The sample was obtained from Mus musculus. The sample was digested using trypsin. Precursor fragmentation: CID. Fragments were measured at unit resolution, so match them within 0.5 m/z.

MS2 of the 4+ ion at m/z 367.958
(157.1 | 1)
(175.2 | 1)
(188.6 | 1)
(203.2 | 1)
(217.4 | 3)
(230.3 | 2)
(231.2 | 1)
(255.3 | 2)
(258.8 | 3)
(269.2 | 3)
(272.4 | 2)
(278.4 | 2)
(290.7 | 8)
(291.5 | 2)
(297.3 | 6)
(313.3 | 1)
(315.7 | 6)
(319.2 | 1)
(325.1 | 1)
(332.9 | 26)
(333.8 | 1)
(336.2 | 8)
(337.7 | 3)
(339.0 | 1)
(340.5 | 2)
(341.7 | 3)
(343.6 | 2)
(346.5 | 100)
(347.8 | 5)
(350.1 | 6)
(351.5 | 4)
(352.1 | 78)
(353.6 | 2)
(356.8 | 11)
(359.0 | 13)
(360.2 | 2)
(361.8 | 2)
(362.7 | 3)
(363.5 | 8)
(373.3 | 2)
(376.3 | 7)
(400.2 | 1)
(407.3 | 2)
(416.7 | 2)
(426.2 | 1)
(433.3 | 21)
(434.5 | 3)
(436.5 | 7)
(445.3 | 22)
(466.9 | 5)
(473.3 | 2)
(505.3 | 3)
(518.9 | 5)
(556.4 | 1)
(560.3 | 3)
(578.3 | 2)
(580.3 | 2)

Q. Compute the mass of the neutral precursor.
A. Applying (m/z − 1.00728) × 4 yields 1467.803 Da.

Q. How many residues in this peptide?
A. Its length is 10 residues.

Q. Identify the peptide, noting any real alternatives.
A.
1. [+229.1629]-IGHAHSGM[+15.9949]GK[+229.1629]	firm, 98%

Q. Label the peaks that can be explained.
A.
346.5 b8+++
362.7 y5++
363.5 precursor-H2O++++
376.3 y1
433.3 y2
445.3 b7++
466.9 y7++
518.9 b8++